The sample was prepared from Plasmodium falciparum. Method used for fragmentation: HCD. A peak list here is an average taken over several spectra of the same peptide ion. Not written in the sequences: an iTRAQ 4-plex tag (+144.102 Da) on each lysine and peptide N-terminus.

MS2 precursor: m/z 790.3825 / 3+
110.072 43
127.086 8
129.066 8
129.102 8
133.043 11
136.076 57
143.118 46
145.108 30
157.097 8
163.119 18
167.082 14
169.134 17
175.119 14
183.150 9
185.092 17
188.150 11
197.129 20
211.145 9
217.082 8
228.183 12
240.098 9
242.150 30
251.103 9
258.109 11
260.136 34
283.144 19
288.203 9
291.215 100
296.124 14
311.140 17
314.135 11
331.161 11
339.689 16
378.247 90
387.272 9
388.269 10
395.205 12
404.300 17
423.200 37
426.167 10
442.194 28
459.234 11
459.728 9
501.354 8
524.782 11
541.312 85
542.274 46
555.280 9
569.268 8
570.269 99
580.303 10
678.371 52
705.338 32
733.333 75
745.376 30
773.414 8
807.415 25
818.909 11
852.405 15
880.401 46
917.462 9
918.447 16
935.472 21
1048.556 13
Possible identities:
- DYFYFPSEQIQEHYSK: near certain, 99%
PTMs: only the fixed ones; Bond coverage: 12 of 15
Labelled peaks: {"291.215": "y1", "378.247": "y2", "541.312": "y3", "678.371": "y4", "339.689": "y4^2+", "807.415": "y5", "935.472": "y6", "1048.556": "y7", "524.782": "y7^2+", "745.376": "y11^2+", "818.909": "y12^2+", "260.136": "b1", "423.200": "b2", "570.269": "b3", "733.333": "b4", "880.401": "b5", "917.462": "y6-H2O", "918.447": "y6-NH3", "459.234": "y6-H2O^2+", "459.728": "y6-NH3^2+", "580.303": "y8-NH3^2+", "395.205": "a2", "542.274": "a3", "705.338": "a4", "852.405": "a5", "157.097": "int. PS-CO", "167.082": "int. PS-H2O", "185.092": "int. PS", "217.082": "int. SE", "240.098": "int. EQ-H2O", "242.150": "int. QI", "251.103": "int. YS", "258.109": "int. EQ", "283.144": "int. YF-CO", "296.124": "int. PSE-H2O", "311.140": "int. YF", "314.135": "int. PSE", "442.194": "int. PSEQ", "555.280": "int. PSEQI", "110.072": "imm. H", "136.076": "imm. Y", "145.108": "cleaved tag"}